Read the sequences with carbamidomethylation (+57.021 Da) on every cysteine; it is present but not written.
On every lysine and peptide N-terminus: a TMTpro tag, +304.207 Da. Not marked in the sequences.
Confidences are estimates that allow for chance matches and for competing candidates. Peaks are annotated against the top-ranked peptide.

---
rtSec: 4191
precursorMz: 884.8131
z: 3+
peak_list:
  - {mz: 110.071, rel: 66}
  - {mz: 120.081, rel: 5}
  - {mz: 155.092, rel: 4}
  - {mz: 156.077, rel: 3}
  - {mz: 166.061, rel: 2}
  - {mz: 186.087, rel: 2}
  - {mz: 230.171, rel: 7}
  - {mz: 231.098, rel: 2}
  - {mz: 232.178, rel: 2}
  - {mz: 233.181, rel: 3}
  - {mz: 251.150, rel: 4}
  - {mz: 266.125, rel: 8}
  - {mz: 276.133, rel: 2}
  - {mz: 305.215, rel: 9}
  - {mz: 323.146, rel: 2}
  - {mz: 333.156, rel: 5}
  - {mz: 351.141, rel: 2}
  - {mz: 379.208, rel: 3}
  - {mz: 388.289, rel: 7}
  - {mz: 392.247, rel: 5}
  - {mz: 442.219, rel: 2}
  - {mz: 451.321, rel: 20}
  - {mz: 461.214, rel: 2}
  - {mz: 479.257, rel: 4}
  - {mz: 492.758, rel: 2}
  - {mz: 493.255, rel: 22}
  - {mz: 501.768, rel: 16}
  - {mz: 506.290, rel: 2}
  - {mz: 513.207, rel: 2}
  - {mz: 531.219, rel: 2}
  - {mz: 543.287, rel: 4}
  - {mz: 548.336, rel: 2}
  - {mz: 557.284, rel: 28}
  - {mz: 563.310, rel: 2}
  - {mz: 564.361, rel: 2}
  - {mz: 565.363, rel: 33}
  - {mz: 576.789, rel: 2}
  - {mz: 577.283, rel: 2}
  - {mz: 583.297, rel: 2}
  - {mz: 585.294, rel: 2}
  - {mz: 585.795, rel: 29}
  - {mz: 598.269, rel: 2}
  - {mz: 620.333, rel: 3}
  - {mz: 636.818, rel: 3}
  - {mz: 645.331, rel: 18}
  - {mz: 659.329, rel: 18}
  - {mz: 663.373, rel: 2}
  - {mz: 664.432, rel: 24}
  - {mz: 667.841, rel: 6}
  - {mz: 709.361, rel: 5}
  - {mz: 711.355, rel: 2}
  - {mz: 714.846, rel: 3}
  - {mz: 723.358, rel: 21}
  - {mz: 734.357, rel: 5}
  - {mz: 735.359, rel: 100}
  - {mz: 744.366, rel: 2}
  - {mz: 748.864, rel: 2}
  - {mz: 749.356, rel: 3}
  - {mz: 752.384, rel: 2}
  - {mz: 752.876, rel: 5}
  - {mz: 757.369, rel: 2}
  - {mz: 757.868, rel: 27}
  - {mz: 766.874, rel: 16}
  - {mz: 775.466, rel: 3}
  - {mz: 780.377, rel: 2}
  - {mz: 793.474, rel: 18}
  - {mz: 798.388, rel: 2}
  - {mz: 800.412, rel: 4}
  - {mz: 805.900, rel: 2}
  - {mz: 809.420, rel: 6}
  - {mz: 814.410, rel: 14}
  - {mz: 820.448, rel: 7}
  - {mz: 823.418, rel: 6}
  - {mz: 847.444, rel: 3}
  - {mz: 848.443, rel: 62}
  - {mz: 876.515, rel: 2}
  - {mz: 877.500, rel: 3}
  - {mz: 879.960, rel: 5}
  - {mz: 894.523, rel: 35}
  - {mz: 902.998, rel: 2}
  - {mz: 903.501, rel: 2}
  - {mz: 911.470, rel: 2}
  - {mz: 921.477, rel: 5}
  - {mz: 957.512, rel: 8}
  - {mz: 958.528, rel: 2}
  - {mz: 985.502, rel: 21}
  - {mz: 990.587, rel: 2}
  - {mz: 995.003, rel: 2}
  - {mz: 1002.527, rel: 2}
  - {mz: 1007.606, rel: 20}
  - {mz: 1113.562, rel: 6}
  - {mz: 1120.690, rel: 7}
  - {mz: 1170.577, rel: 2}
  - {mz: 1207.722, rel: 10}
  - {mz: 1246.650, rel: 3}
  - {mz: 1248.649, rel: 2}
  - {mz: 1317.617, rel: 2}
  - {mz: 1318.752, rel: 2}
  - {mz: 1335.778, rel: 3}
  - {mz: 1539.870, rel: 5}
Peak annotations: 451.321 = y1 +K; 565.363 = y2 +N; 664.432 = y3 +V; 793.474 = y4 +E; 894.523 = y5 +T; 1007.606 = y6 +L; 1120.690 = y7 +L; 1207.722 = y8 +S; 1335.778 = y9 +Q; 1539.870 = y11 +GF; 902.998 = y13++ +HQ; 392.247 = b1 +S; 506.290 = b3 +GG; 563.310 = b4 +G; 620.333 = b5 +G; 735.359 = b6 +D; 848.443 = b7 +I; 985.502 = b8 +H; 493.255 = b8++; 1113.562 = b9 +Q; 557.284 = b9++; 1170.577 = b10 +G; 585.795 = b10++; 659.329 = b11++ +F; 723.358 = b12++ +Q; 766.874 = b13++ +S; 823.418 = b14++ +L; 879.960 = b15++ +L; 995.003 = b17++ +TE; 548.336 = y2-NH3; 775.466 = y4-H2O; 876.515 = y5-H2O; 877.500 = y5-NH3; 990.587 = y6-NH3; 1318.752 = y9-NH3; 576.789 = b10-H2O++; 577.283 = b10-NH3++; 714.846 = b12-NH3++; 757.868 = b13-H2O++; 814.410 = b14-H2O++; 921.477 = b16-H2O++; 820.448 = a7; 957.512 = a8; 186.087 = QG internal; 231.098 = TE internal; 251.150 = IH internal; 266.125 = HQ internal; 276.133 = FQ internal; 323.146 = HQG internal; 333.156 = QGF internal; 379.208 = IHQ internal; 461.214 = QGFQ internal; 110.071 = immonium H; 120.081 = immonium F; 305.215 = tag ion; 903.501 = y13++ iso1
Interpretation: SGGGGDIHQGFQSLLTEVNK 0.99
Mods: only the fixed ones
Formula: C103[13C]14H188N28[15N]4O37
Error: +0.4 ppm
Matched intensity: 82%
Bonds covered: 18 of 19
Protein match: Serpin B6 (SERPINB6, P35237)
Location: 62-81
Species: Homo sapiens
Precursor neutral mass: 2651.417 Da

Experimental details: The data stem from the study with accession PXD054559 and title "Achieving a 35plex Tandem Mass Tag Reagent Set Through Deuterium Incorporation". Organism: Homo sapiens. The proteins were cleaved with trypsin. Fragmentation type: HCD.